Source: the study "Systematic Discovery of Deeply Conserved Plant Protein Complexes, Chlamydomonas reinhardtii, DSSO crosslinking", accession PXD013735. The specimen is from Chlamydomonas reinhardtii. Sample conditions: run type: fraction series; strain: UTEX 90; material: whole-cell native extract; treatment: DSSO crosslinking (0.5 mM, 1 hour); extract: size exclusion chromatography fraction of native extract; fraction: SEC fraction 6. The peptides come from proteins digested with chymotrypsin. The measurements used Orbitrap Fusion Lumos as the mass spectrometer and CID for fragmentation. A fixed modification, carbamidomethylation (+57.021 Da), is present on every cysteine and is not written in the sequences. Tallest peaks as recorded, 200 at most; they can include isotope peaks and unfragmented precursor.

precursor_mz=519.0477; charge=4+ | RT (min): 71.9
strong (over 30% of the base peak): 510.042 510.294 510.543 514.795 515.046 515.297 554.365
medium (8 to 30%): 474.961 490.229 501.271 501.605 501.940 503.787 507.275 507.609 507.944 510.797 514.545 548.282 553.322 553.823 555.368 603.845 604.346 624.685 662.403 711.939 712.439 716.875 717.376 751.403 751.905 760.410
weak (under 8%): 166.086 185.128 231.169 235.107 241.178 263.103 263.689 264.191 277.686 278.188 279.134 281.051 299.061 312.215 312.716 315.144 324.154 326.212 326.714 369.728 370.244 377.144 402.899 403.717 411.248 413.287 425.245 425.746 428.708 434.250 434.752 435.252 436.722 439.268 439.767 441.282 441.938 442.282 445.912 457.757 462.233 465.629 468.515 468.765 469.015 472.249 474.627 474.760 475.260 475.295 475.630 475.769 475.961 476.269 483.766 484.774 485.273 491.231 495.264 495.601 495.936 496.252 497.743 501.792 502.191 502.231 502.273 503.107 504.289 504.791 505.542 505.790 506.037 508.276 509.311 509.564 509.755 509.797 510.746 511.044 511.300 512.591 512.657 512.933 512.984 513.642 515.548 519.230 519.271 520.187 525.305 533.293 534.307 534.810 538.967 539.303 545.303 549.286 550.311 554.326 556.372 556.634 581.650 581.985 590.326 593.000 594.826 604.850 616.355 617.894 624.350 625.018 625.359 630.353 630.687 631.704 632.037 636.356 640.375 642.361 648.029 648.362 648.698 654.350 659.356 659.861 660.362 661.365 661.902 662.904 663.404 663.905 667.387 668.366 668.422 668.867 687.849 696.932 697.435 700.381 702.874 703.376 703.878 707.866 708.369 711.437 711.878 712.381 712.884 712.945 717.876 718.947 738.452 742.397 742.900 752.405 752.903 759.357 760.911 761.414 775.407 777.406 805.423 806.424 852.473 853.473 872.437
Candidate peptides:
1) LAKGALPSETVENLLRKAY (prob. 99%)
Modifications: none
Share of listed intensity explained: 45%
Backbone bonds with an ion: 10 of 18
Protein: 30S ribosomal protein S16, chloroplastic (CHLRE_12g494450v5, A8JDN8)
Organism: Chlamydomonas reinhardtii
Neutral mass: 2072.162 Da
Fragment annotation: y7²⁺ = 439.268, y8²⁺ = 503.787, y9²⁺ = 553.322, y10²⁺ = 603.845, y10³⁺ = 402.899, y11²⁺ = 668.366, y11³⁺ = 445.912, y12²⁺ = 711.878, y13²⁺ = 760.410, y13³⁺ = 507.275, y15²⁺ = 852.473, y17³⁺ = 630.353, b2 = 185.128, b4 = 370.244, b5 = 441.282, b6 = 554.365, b6²⁺ = 277.686, b7²⁺ = 326.212, b8 = 738.452, b8²⁺ = 369.728, b9²⁺ = 434.250, b10²⁺ = 484.774, b11²⁺ = 534.307, y2-H2O = 235.107, y11-H2O²⁺ = 659.356, y12-H2O²⁺ = 702.874, y13-H2O²⁺ = 751.403, b9-H2O²⁺ = 425.245, b10-H2O²⁺ = 475.769, b11-H2O²⁺ = 525.305, a5 = 413.287, prec-H2O⁴⁺ = 514.545, prec-NH3⁴⁺ = 514.795, b6²⁺ iso1 = 278.188, b7²⁺ iso1 = 326.714, b9-H2O²⁺ iso1 = 425.746, b9²⁺ iso1 = 434.752, b9²⁺ iso2 = 435.252, y7²⁺ iso1 = 439.767, b5 iso1 = 442.282, b10-H2O²⁺ iso1 = 476.269, b10²⁺ iso1 = 485.273, y8²⁺ iso1 = 504.289, y8²⁺ iso2 = 504.791, y13³⁺ iso1 = 507.609, y13³⁺ iso2 = 507.944, y13³⁺ iso3 = 508.276, prec-NH3⁴⁺ iso1 = 515.046, prec-NH3⁴⁺ iso2 = 515.297, prec-NH3⁴⁺ iso3 = 515.548, y9²⁺ iso1 = 553.823, y9²⁺ iso2 = 554.326, b6 iso1 = 555.368, b6 iso2 = 556.372, y10²⁺ iso1 = 604.346, y10²⁺ iso2 = 604.850, y17³⁺ iso1 = 630.687, y11-H2O²⁺ iso1 = 659.861, y11-H2O²⁺ iso2 = 660.362, y11²⁺ iso1 = 668.867, y12-H2O²⁺ iso1 = 703.376, y12-H2O²⁺ iso2 = 703.878, y12²⁺ iso1 = 712.381, y12²⁺ iso2 = 712.884, y13-H2O²⁺ iso1 = 751.905, y13-H2O²⁺ iso2 = 752.405, y13-H2O²⁺ iso3 = 752.903, y13²⁺ iso1 = 760.911, y13²⁺ iso2 = 761.414